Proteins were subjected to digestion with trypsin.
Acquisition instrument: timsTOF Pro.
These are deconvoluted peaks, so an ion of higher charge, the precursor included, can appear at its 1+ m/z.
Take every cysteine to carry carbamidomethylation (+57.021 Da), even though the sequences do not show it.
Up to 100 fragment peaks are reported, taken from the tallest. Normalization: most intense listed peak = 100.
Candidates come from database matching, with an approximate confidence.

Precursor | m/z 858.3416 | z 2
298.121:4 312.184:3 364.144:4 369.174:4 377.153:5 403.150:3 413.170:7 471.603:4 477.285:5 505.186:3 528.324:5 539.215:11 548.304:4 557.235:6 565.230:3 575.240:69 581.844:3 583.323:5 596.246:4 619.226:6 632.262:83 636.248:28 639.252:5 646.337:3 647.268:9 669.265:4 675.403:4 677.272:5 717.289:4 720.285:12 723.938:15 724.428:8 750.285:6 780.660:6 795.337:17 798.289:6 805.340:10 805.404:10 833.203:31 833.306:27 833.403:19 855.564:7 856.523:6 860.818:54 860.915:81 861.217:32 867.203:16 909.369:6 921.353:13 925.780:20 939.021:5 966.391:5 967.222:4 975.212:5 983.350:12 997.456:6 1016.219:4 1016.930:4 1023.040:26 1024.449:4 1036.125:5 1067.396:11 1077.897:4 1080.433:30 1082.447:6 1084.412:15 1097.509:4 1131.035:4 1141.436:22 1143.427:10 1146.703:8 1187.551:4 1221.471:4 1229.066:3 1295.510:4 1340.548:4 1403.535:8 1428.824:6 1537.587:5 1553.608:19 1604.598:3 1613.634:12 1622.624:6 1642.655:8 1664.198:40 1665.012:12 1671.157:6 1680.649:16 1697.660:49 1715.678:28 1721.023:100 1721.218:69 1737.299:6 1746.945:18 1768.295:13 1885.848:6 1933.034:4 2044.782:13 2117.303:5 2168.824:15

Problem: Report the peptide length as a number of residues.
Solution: 20 residues in total.

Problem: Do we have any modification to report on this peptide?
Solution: Yes, as follows: oxidation on M2.

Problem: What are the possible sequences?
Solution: NM(ox)GGPYGGGNYGPGGSGGSG [very high, 99%]

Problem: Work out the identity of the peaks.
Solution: 632.262 -> y(9); 575.240 -> y(8); 1080.433 -> y(14); 636.248 -> b(6); 1715.678 -> precursor; 1141.436 -> b(12); 1553.608 -> b(18); 1084.412 -> b(11); 921.353 -> b(10); 1067.396 -> b(11)-NH3; 750.285 -> b(8); 909.369 -> y(11); 1622.624 -> b(19)-H2O; 557.235 -> y(8)-H2O; 966.391 -> y(12); 364.144 -> y(5); 1295.510 -> b(14); 1340.548 -> y(16); 1221.471 -> b(13)-NH3

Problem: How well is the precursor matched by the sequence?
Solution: The deviation from the calculated m/z of 858.3394 is +2.6 ppm.

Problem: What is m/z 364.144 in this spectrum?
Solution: The ion y(5) gives the peak at m/z 364.144; it corresponds to the last 5 residues (SGGSG), charge 1+.

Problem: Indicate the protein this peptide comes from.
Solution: Heterogeneous nuclear ribonucleoproteins A2/B1 (Hnrnpa2b1, O88569), residues 326 to 345.

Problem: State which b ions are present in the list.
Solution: b6, b8, b10, b11, b12, b14 and b18.